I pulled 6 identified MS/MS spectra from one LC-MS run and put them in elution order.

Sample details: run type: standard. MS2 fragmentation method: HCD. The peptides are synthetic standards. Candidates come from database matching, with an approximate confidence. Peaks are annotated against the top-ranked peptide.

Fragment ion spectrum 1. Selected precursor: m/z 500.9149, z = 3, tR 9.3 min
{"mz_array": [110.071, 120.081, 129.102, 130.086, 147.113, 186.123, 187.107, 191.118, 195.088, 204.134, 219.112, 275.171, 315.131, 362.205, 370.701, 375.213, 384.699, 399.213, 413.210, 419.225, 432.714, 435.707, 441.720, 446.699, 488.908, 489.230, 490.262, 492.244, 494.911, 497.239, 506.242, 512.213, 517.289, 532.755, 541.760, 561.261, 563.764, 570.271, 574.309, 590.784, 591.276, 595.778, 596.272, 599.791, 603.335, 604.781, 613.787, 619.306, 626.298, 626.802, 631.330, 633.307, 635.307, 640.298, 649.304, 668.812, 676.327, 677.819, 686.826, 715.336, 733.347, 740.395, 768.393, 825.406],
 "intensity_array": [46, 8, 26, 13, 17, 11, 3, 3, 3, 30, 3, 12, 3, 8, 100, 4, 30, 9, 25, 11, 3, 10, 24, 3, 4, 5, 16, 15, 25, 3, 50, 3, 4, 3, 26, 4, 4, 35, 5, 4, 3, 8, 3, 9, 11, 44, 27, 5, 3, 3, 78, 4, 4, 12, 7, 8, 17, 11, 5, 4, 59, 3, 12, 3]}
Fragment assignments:
m/z 631.33: b7
m/z 733.35: y9
m/z 506.24: b11(2+)
m/z 110.07: immonium H
m/z 604.78: b14-H2O(2+)
m/z 570.27: b13(2+)
m/z 384.70: b8(2+)
m/z 204.13: y2
m/z 613.79: b14(2+)
m/z 129.10: y1-H2O
m/z 541.76: b12(2+)
m/z 494.91: p-H2O(3+)
m/z 413.21: b9(2+)
m/z 441.72: b10(2+)
m/z 676.33: y8
m/z 147.11: y1
m/z 490.26: y6
m/z 130.09: y1-NH3
m/z 275.17: y3
m/z 768.39: b8
m/z 640.30: b15-H2O(2+)
m/z 677.82: b16(2+)
m/z 603.34: a7
m/z 186.12: y2-H2O
m/z 419.23: y5
m/z 435.71: y10(2+)
m/z 668.81: b16-H2O(2+)
m/z 362.21: y4
m/z 120.08: immonium F
m/z 649.30: b15(2+)
m/z 574.31: b6
m/z 619.31: y7
m/z 561.26: b13-H2O(2+)
m/z 375.21: b3
m/z 563.76: y14(2+)
m/z 633.31: y15-NH3(2+)
m/z 517.29: b5
m/z 715.34: y9-H2O
m/z 532.76: b12-H2O(2+)
m/z 740.40: a8
m/z 191.12: a2
m/z 497.24: b11-H2O(2+)
m/z 187.11: y2-NH3
m/z 315.13: int. GGEA
m/z 825.41: b9
m/z 195.09: int. GH
m/z 219.11: b2
m/z 432.71: b10-H2O(2+)
Best candidate: FARAAGGHGGEAGSAGK, 0.99
Precursor error: -0.0 ppm
Precursor neutral mass: 1499.723 Da

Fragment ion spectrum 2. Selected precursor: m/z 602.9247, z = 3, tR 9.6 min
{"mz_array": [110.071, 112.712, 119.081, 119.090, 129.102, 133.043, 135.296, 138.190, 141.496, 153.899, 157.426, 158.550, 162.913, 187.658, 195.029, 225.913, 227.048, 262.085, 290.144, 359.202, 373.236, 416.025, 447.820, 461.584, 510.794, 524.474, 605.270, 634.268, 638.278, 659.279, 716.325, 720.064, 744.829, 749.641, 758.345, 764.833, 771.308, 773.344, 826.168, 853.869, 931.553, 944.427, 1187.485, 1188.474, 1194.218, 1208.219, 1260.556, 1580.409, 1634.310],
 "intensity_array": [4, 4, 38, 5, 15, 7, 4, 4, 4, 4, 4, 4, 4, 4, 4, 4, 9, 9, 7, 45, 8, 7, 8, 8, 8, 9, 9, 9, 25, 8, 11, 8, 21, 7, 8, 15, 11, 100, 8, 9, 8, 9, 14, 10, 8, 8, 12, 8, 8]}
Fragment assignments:
m/z 773.34: y15(2+)
m/z 359.20: y3
m/z 638.28: y11(2+)
m/z 744.83: y14(2+)
m/z 764.83: y15-NH3(2+)
m/z 771.31: y6
m/z 716.33: y13(2+)
m/z 262.09: b2
m/z 634.27: y5
m/z 133.04: immonium C(cam)
m/z 110.07: immonium H
Best candidate: TC[Carbamidomethyl]GGGVSSSSRHC[Carbamidomethyl]DSPR, 0.90
Precursor error: -0.6 ppm
Precursor neutral mass: 1805.752 Da

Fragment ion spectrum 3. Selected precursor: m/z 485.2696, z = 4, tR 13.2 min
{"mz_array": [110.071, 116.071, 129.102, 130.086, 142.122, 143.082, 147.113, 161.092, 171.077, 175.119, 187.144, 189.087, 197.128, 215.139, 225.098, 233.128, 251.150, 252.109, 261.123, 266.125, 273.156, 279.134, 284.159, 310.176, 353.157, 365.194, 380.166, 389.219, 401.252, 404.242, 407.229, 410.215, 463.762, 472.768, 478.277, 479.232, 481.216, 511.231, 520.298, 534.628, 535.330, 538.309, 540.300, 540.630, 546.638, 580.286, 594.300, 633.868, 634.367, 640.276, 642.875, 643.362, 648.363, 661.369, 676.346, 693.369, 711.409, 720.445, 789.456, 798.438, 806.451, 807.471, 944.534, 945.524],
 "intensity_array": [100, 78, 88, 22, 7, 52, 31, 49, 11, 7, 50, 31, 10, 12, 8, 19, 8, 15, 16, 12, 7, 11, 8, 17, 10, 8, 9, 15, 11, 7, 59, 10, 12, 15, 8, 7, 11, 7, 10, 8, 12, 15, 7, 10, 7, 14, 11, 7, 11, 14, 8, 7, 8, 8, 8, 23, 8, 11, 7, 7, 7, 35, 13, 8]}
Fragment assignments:
m/z 110.07: immonium H
m/z 129.10: y1-H2O
m/z 407.23: y3
m/z 187.14: int. TL-CO
m/z 161.09: a2
m/z 807.47: y7
m/z 189.09: b2
m/z 147.11: y1
m/z 693.37: b13-H2O(2+)
m/z 130.09: y1-NH3
m/z 233.13: int. PY-CO
m/z 310.18: y2
m/z 261.12: int. PY
m/z 472.77: y8(2+)
m/z 252.11: int. NH
m/z 389.22: y3-H2O
m/z 944.53: y8
m/z 463.76: y8-H2O(2+)
m/z 266.13: int. HQ
m/z 535.33: y4
m/z 215.14: int. TL
m/z 171.08: b2-H2O
m/z 720.45: y6
m/z 634.37: y11-NH3(2+)
m/z 401.25: int. SGKK
m/z 481.22: int. TNHQ
m/z 197.13: int. TL-H2O
m/z 410.22: int. HSGK
m/z 520.30: y9-H2O(2+)
m/z 353.16: int. TNH
m/z 380.17: int. NHQ
m/z 711.41: y12(2+)
m/z 478.28: int. HQVI
m/z 365.19: int. HQV
m/z 225.10: int. HS
m/z 642.88: y11(2+)
m/z 251.15: int. IH
m/z 284.16: b3-H2O
m/z 273.16: int. SGK
m/z 633.87: y11-H2O(2+)
m/z 789.46: y7-H2O
m/z 404.24: y7(2+)
Best candidate: STLTNHQVIHSGKKPYK, 0.99
Precursor error: +0.5 ppm
Precursor neutral mass: 1937.049 Da

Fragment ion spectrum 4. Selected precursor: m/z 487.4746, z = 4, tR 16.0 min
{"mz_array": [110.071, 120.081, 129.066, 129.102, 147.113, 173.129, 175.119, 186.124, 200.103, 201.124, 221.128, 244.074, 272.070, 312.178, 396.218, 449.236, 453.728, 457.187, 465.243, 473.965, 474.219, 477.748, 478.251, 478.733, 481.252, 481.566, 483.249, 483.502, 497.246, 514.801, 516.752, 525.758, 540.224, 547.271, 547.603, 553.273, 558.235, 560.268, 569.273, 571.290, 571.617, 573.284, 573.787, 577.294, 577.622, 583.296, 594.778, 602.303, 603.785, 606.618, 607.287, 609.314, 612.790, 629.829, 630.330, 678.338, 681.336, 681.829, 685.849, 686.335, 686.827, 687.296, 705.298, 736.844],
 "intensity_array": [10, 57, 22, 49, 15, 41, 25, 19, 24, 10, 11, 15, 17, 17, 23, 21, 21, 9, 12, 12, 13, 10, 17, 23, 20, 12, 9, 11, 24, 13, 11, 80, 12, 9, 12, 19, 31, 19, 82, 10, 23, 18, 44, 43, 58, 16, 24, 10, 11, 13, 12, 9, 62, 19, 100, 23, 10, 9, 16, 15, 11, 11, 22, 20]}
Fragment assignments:
m/z 569.27: y10(2+)
m/z 525.76: y9(2+)
m/z 612.79: y11(2+)
m/z 120.08: immonium F
m/z 577.29: y4
m/z 558.24: b5-H2O
m/z 175.12: y1
m/z 497.25: y8(2+)
m/z 396.22: y6(2+)
m/z 678.34: y5
m/z 705.30: b6-H2O
m/z 453.73: y7(2+)
m/z 449.24: y3
m/z 736.84: y13(2+)
m/z 553.27: y15(3+)
m/z 186.12: int. GK
m/z 560.27: y4-NH3
m/z 272.07: b2-H2O
m/z 312.18: y2
m/z 606.62: y16(3+)
m/z 603.79: y11-H2O(2+)
m/z 516.75: y9-H2O(2+)
m/z 110.07: immonium H
m/z 457.19: b4-H2O
Best candidate: EC[Carbamidomethyl]GKTFSSGSDLTQHHR, 0.99
Precursor error: -0.4 ppm
Precursor neutral mass: 1945.869 Da

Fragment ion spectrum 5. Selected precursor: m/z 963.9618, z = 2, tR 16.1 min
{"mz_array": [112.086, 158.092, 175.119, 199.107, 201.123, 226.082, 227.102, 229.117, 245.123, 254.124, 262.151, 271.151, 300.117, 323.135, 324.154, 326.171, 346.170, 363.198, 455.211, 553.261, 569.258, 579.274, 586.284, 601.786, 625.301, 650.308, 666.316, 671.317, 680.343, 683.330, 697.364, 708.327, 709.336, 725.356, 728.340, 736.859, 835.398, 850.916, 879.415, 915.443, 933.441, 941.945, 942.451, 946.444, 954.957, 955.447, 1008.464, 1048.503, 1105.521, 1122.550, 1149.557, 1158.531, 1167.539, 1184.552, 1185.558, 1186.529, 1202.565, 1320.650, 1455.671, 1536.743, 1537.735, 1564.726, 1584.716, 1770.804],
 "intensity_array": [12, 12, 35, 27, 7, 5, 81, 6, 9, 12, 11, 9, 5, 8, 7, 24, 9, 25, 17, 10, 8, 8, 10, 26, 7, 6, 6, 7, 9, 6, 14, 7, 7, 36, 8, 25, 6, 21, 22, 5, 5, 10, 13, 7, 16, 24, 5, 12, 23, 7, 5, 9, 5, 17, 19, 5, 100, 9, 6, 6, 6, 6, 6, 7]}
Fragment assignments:
m/z 1202.57: y11
m/z 227.10: b2
m/z 725.36: b6
m/z 175.12: y1
m/z 199.11: a2
m/z 601.79: y11(2+)
m/z 363.20: y3
m/z 736.86: y13(2+)
m/z 326.17: b3
m/z 955.45: p-NH3(2+)
m/z 1105.52: y10
m/z 879.42: y8
m/z 850.92: y15(2+)
m/z 1185.56: y11-H2O iso1
m/z 455.21: b4
m/z 1184.55: y11-H2O
m/z 954.96: p-H2O(2+)
m/z 697.36: a6
m/z 158.09: y1-NH3
m/z 112.09: immonium R-NH3
m/z 1048.50: b9
m/z 262.15: y2
m/z 553.26: y10(2+)
m/z 245.12: y2-NH3
m/z 271.15: int. NR
m/z 346.17: y3-NH3
m/z 579.27: y5
m/z 569.26: b5
m/z 728.34: y13-NH3(2+)
m/z 201.12: int. EV-CO
m/z 709.34: b13-H2O(2+)
m/z 324.15: int. PPE
m/z 671.32: y12-NH3(2+)
m/z 708.33: b6-NH3
m/z 1584.72: y14-NH3
m/z 1455.67: y13-NH3
m/z 650.31: y6
m/z 666.32: b12-NH3(2+)
m/z 229.12: int. EV
m/z 1564.73: b14
m/z 1008.46: y9
m/z 915.44: y16(2+)
m/z 1149.56: b10
Best candidate: PEVENRPPETQASETSR, 0.99
Precursor error: +0.6 ppm
Precursor neutral mass: 1925.909 Da

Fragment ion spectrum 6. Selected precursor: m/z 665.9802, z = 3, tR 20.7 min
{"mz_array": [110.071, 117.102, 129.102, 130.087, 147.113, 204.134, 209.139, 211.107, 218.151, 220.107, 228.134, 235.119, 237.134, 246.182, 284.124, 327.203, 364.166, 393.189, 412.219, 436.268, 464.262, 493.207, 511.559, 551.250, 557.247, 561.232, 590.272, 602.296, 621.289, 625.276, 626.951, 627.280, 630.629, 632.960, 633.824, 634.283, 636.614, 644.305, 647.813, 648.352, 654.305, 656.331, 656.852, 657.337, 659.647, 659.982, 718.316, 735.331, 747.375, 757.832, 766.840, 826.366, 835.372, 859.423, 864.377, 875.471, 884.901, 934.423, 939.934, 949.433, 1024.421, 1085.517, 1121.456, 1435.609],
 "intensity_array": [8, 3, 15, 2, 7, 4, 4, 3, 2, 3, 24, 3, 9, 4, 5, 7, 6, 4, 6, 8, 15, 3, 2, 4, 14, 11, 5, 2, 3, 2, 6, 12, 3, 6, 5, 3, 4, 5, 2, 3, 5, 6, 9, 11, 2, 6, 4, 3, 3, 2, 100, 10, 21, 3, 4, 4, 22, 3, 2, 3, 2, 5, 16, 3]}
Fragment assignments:
m/z 766.84: y13(2+)
m/z 228.13: b2
m/z 884.90: y15(2+)
m/z 835.37: y14(2+)
m/z 1121.46: y9
m/z 129.10: y1-H2O
m/z 464.26: b4
m/z 557.25: y14(3+)
m/z 561.23: y9(2+)
m/z 826.37: y14-H2O(2+)
m/z 237.13: int. VH
m/z 436.27: a4
m/z 110.07: immonium H
m/z 147.11: y1
m/z 327.20: b3
m/z 364.17: y3
m/z 412.22: int. PGEK
m/z 659.98: p-H2O(3+)
m/z 632.96: y16(3+)
m/z 590.27: y15(3+)
m/z 284.12: int. PGE
m/z 204.13: y2
m/z 875.47: b8
m/z 209.14: int. VH-CO
m/z 718.32: y12(2+)
m/z 864.38: y7
m/z 735.33: y6
m/z 211.11: b2-NH3
m/z 235.12: int. HP
m/z 493.21: y4
m/z 747.38: b7
m/z 1435.61: y12
m/z 130.09: y1-NH3
m/z 625.28: y10(2+)
m/z 757.83: y13-H2O(2+)
m/z 1024.42: y8
m/z 939.93: y16-H2O(2+)
Best candidate: VQVHPGEKPC[Carbamidomethyl]ELEEC[Carbamidomethyl]GK, 0.99
Precursor error: -0.1 ppm
Precursor neutral mass: 1994.919 Da